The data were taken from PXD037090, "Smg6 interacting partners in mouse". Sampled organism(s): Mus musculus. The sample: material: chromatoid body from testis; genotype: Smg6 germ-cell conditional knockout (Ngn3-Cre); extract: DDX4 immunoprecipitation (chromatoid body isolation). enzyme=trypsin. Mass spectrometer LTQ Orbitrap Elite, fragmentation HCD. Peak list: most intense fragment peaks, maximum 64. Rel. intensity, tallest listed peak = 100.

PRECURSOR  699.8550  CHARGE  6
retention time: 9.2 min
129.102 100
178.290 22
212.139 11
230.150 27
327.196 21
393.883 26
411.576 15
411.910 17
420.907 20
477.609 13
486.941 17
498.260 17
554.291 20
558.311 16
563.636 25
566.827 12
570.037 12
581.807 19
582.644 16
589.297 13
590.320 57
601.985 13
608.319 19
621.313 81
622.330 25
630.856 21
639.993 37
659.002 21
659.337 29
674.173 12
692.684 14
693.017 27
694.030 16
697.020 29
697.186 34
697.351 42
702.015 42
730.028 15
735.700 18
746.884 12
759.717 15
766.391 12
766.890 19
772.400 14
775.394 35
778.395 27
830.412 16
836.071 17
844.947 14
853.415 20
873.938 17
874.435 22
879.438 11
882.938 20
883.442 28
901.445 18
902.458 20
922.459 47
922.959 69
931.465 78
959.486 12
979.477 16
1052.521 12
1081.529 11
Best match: RPFRPRPPQQPTTEGGDGETKPSQGPTDGSRPEPQRPR, fairly high
Calculated mass: 4193.0863 Da
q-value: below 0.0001
From protein: Y-box-binding protein 2 (Ybx2, Q9Z2C8)
Position in protein: 285-322
Species: Mus musculus
Order taken from the database: R1-Q9, P11-T12, T13-E14, G16-D17, S23-Q24, P26-D28, G29-E33, P34-R38
Labelled peaks:
212.139 int(TK-H2O)
230.150 int(TK)
327.196 y5^2
393.883 y10^3
420.907 b10^3
486.941 b12^3
498.260 y13^3
558.311 b9-NH3^2
563.636 b14^3
566.827 b9^2
581.807 y10-NH3^2
582.644 b15^3
590.320 y10^2
608.319 int(PEPQR)
621.313 y17^3
630.856 b10^2
639.993 b17^3
659.002 b18^3
659.337 b18^3 M+1
697.020 p-NH3^6
697.186 p-NH3^6 M+1
697.351 p-NH3^6 M+2
702.015 b19^3
735.700 b20^3
746.884 y13^2
759.717 y21^3
766.391 y14-H2O^2
766.890 y14-H2O^2 M+1
775.394 y14^2
778.395 b21^3
830.412 y15-H2O^2
836.071 y24^3
844.947 b14^2
873.938 y16-H2O^2
874.435 y16-H2O^2 M+1
882.938 y16^2
883.442 y16^2 M+1
901.445 b25^3
922.459 y17-H2O^2
922.959 y17-NH3^2
931.465 y17^2
959.486 b17^2
979.477 b18-NH3^2
1052.521 b19^2